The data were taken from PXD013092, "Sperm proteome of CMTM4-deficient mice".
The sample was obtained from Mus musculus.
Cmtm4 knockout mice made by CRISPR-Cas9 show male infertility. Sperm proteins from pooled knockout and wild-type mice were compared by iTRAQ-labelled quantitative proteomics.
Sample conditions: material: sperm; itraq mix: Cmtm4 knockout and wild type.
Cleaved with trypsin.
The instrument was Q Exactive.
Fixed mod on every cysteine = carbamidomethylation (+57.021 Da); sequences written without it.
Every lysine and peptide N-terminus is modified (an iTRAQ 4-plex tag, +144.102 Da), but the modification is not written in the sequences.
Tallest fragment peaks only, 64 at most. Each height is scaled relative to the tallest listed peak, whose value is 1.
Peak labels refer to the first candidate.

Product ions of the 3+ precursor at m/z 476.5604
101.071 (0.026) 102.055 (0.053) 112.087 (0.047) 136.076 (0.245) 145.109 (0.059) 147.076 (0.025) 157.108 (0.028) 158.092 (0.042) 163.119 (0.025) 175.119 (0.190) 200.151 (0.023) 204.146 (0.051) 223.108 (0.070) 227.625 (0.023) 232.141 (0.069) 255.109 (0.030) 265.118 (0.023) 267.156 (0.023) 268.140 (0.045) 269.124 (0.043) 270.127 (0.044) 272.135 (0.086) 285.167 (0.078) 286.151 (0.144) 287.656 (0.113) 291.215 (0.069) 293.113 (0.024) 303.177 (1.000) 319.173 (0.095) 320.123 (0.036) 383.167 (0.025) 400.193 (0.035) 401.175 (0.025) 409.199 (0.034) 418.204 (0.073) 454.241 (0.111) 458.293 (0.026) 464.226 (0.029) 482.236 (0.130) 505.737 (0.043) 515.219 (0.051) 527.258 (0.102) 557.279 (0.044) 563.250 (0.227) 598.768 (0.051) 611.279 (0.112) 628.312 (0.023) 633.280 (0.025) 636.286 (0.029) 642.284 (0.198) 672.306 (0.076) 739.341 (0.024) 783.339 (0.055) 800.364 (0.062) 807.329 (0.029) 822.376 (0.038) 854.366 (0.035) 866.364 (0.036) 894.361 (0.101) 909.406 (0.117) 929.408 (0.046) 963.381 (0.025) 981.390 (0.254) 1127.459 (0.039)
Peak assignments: 303.177: y_2 | 136.076: imm Y | 563.250: b_8(2+) | 175.119: y_1 | 286.151: y_2-NH3 | 482.236: b_3 | 287.656: y_4(2+) | 611.279: b_4 | 454.241: a_3 | 319.173: b_2 | 272.135: int. DR | 285.167: y_2-H2O | 672.306: y_5-NH3 | 418.204: y_3 | 232.141: b_1 | 800.364: y_6-NH3 | 145.109: cleaved tag | 102.055: imm E | 515.219: int. QDRD | 204.146: a_1 | 598.768: y_9(2+) | 112.087: imm R-NH3 | 929.408: y_7-NH3 | 557.279: y_4-NH3 | 505.737: b_7(2+) | 158.092: y_1-NH3 | 400.193: y_3-H2O | 854.366: b_6 | 409.199: y_6(2+) | 464.226: b_3-H2O | 157.108: y_1-H2O | 101.071: imm Q | 401.175: y_3-NH3 | 739.341: b_5 | 293.113: int. YE | 265.118: int. YE-CO
Top hit: SSYEQDRDQR - 0.99
Chemical formula: C54[13C]3H90N19[15N]O23 | Calculated mass: 1426.6559 Da | Intensity explained: 69% | Bond coverage: 9 of 9